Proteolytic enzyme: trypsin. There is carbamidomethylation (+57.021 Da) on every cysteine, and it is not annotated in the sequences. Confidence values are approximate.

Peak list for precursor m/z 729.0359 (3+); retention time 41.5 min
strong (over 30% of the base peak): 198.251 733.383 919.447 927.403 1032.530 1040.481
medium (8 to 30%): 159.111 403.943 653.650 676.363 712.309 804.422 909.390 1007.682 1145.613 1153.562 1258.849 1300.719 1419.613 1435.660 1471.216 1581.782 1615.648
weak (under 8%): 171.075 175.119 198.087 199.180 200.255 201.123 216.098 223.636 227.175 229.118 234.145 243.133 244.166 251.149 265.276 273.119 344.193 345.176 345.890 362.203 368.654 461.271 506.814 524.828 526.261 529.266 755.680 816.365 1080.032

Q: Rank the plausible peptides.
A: VVHSCESQIIIDAGSQVQSK [0.99]

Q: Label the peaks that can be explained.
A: 234.145: y2 +SK; 362.203: y3 +Q; 461.271: y4 +V; 676.363: y6 +SQ; 733.383: y7 +G; 804.422: y8 +A; 919.447: y9 +D; 1032.530: y10 +I; 1145.613: y11 +I; 712.309: b6; 927.403: b8 +SQ; 1040.481: b9 +I; 1153.562: b10 +I; 344.193: y3-H2O; 345.176: y3-NH3; 909.390: b8-H2O; 198.087: internal SQ-H2O; 199.180: internal II-CO; 201.123: internal ID-CO; 216.098: internal SQ; 227.175: internal II; 229.118: internal ID; 273.119: internal GSQ

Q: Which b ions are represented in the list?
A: b6, b8, b9 and b10.

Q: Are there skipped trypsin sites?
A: None.

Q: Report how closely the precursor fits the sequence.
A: The theoretical value, m/z 729.0354, yields a relative error of +0.6 ppm.